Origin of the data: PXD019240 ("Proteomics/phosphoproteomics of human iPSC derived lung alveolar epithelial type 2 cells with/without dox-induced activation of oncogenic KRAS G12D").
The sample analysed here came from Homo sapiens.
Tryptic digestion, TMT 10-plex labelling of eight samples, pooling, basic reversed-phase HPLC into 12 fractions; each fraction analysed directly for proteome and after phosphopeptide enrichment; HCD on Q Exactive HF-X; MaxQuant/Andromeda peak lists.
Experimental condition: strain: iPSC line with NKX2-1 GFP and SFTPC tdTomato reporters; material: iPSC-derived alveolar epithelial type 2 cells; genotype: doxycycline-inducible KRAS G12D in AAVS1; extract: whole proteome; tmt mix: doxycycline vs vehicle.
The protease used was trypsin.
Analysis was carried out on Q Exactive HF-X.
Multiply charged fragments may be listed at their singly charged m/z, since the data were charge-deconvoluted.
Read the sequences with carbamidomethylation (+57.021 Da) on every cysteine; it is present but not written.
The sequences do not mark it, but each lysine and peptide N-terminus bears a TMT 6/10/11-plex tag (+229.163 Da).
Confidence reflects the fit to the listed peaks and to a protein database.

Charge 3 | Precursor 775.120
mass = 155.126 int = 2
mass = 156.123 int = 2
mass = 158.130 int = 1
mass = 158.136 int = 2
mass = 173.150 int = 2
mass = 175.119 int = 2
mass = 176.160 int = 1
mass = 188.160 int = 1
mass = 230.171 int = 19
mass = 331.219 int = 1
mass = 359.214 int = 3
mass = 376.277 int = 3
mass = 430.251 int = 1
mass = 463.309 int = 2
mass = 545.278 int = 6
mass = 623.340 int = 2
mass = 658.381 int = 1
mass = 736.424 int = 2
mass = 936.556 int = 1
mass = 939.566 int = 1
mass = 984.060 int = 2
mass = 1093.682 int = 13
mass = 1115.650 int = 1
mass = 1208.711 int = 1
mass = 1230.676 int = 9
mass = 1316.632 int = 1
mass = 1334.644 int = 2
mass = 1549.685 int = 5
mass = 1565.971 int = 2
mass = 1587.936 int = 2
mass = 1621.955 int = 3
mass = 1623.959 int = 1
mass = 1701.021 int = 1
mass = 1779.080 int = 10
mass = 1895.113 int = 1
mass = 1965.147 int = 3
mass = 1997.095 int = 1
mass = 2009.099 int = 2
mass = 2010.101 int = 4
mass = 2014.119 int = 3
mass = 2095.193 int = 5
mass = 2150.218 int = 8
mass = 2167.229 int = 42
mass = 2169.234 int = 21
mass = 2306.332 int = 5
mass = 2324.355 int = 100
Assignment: EADNVKDKLCSK (prob. 99%)
Theoretical neutral mass: 2322.3389 Da; Intensity explained: 27%; Cleavages seen: 10 of 11; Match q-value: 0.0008; Stretches of unproven order: N4-V5
Peak labels: 230.171 intact tag, 331.219 a1+, 359.214 b1+, 376.277 y1+, 430.251 b2+, 463.309 y2+, 545.278 b3+, 623.340 y3+, 736.424 y4+, 1093.682 y5+, 1115.650 b6+, 1208.711 y6+, 1230.676 b7+, 1565.971 y7+, 1587.936 b8+, 1701.021 b9+, 1779.080 y9+, 1965.147 y11+